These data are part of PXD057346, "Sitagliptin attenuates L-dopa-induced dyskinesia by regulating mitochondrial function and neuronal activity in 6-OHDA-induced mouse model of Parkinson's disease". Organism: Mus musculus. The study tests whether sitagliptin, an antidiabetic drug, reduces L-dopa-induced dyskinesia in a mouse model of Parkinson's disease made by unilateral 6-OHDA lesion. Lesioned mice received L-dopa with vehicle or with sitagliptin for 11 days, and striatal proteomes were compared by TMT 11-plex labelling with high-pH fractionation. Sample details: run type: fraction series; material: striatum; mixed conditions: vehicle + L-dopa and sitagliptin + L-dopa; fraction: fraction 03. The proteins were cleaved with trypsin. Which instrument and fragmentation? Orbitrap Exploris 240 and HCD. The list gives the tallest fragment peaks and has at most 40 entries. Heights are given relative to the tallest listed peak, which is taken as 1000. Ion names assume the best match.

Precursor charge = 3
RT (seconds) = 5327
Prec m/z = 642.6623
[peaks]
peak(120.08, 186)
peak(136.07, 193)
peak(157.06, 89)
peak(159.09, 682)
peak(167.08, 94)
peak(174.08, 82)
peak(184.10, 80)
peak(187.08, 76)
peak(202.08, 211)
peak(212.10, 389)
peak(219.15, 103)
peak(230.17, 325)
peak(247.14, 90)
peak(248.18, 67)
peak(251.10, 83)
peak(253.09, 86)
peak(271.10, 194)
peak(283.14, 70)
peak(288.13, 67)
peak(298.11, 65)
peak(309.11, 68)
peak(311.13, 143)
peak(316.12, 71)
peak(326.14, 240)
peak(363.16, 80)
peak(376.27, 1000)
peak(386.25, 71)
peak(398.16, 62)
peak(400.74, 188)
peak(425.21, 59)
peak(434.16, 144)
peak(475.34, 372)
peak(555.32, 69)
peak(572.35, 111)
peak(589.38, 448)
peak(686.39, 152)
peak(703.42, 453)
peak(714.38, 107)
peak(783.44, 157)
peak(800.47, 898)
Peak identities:
376.27 y(1) +K[TMT6plex]
475.34 y(2) +V
589.38 y(3) +N
703.42 y(4) +N
800.47 y(5) +P
400.74 y(5)++
202.08 b(2) +NS
572.35 y(3)-NH3
686.39 y(4)-NH3
783.44 y(5)-NH3
271.10 b(3)-H2O
434.16 b(4)-H2O
174.08 a(2)
184.10 PN-CO internal
212.10 PN internal
219.15 FV-CO internal
247.14 FV internal
251.10 SY internal
283.14 YF-CO internal
288.13 EW-CO internal
298.11 EW-H2O internal
311.13 YF internal
316.12 EW internal
326.14 PNN internal
398.16 SYF internal
425.21 PNNV internal
120.08 imm. F
136.07 imm. Y
159.09 imm. W
230.17 cleaved tag
Peptide call: NSSYFVEWIPNNVK[TMT6plex] [90%]
Mods: a TMT 6/10/11-plex tag on K14
Molecular formula: C87[13C]4H133N20[15N]O25
Calculated monoisotopic mass: 1924.9886 Da
Mass error: -12.2 ppm
Bond coverage: 6 of 13
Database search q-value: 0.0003
Order not fixed by the main ion series: N1-S2, S3-I9